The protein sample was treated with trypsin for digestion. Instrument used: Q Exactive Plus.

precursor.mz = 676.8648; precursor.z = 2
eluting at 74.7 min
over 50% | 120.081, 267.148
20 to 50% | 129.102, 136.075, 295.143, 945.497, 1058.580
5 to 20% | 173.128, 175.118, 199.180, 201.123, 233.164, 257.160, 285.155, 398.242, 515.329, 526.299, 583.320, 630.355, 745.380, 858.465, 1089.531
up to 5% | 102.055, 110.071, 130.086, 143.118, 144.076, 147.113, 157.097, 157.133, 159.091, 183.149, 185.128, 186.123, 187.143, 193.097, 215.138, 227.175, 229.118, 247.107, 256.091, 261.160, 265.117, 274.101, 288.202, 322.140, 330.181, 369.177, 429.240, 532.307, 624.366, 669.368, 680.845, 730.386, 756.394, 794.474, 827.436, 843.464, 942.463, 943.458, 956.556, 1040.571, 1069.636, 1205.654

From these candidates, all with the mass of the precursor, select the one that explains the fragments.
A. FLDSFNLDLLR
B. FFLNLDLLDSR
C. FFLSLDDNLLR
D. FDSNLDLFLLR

C, peptide FFLSLDDNLLR. Matches among the b and y ions: 4 for A, 5 for B, 10 for C and 3 for D.

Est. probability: 0.99
Peak annotations: {"imm F": 120.081, "internal-LS-CO": 173.128, "y1": 175.118, "internal-LL-CO": 199.180, "internal-LS": 201.123, "internal-LL": 227.175, "internal-LD": 229.118, "internal-FL-CO": 233.164, "internal-FL": 261.160, "a2": 267.148, "y2": 288.202, "b2": 295.143, "y4": 515.329, "y5": 630.355, "y6": 745.380, "y7": 858.465, "y8": 945.497, "y9-H2O": 1040.571, "y9": 1058.580, "y10": 1205.654}
Probable co-eluting peptide: GVPLKGDIVAIEYTGYLIDGTIFDASHAEGKK (5+), giving y1 147.113, b2 157.097, y5 532.307, y6 669.368, y7 756.394, y8 827.436, y9 942.463, y10 1089.531